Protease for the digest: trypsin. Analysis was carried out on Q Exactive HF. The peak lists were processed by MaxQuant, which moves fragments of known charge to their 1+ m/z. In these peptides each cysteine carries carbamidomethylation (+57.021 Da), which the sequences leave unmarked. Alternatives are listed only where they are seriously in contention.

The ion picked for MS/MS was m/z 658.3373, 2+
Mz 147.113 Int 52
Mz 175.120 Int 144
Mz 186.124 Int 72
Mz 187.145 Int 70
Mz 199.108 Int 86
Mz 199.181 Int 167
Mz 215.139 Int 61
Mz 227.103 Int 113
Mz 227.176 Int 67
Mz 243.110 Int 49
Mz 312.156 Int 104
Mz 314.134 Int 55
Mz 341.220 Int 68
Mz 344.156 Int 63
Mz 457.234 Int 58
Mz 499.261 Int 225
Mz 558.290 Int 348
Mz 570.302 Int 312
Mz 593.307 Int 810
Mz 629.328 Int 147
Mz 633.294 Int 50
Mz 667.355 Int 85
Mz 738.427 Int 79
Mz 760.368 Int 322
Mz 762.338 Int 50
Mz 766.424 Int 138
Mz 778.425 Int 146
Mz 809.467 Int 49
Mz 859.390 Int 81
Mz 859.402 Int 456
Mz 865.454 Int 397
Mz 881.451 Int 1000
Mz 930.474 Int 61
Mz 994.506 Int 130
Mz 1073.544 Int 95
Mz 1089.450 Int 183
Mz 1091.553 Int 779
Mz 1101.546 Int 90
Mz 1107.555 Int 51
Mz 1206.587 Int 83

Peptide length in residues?
The peptide has 14 residues.

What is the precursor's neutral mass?
Neutral mass = 2 × (m/z − 1.00728) = 1314.660 Da.

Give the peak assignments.
147.113 [y1], 187.145 [a2], 215.139 [b2], 558.290 [y6], 629.328 [y7], 760.368 [y8], 930.474 [y10], 1101.546 [y12]

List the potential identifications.
LTGNAVMAPGDAAK
How sure: confident

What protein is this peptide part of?
Large ribosomal subunit protein bL35 (rpmI, A0ABY3ZF87), residues 44 to 57.

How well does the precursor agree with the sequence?
The calculated value is m/z 658.3374, and the resulting error is -0.1 ppm.

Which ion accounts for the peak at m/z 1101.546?
The signal at m/z 1101.546 corresponds to y12, namely the last 12 residues (GNAVMAPGDAAK), charge 1+.

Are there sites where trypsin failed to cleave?
Missed sites: 0.